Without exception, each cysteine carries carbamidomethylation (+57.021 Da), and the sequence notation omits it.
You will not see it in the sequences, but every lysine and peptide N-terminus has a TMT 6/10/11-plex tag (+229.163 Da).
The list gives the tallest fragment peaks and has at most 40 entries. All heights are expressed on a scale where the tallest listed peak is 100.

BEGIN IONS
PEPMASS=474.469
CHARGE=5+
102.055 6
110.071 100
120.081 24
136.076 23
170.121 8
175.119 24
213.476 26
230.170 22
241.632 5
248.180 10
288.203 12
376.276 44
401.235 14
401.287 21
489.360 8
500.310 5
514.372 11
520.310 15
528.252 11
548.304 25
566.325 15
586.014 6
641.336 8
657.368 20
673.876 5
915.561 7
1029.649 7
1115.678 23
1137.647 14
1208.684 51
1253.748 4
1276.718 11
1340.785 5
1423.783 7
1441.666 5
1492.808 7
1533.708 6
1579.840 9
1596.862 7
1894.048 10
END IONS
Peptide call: QAHHTDKFSSQELILR 90%
Intensity explained: 42% | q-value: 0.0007 | Protein match: Protein-glutamine gamma-glutamyltransferase E (TGM3, Q08188) | Location: 18-33 | Stretches of unproven order: Q1-H3, H4-K7, S9-E12
What each peak is:
imm E	102.06
imm H	110.07
imm F	120.08
y1	175.12
cleaved tag	230.17
y2	288.20
y3	401.29
y4	514.37
b3	566.33
b7	1276.72
b8	1423.78
b9-H2O	1492.81
b10-H2O	1579.84

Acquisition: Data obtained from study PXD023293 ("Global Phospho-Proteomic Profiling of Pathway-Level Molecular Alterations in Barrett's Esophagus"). Taxonomy: Homo sapiens. Recorded for this sample: material: esophageal biopsy; multiplexed: Barrett's esophagus, paired adjacent normal and non-Barrett's control biopsies. The digestion used trypsin. The mass spectrometer was Q Exactive HF-X. Fragment peaks have been charge-reduced to 1+ wherever their charge could be determined.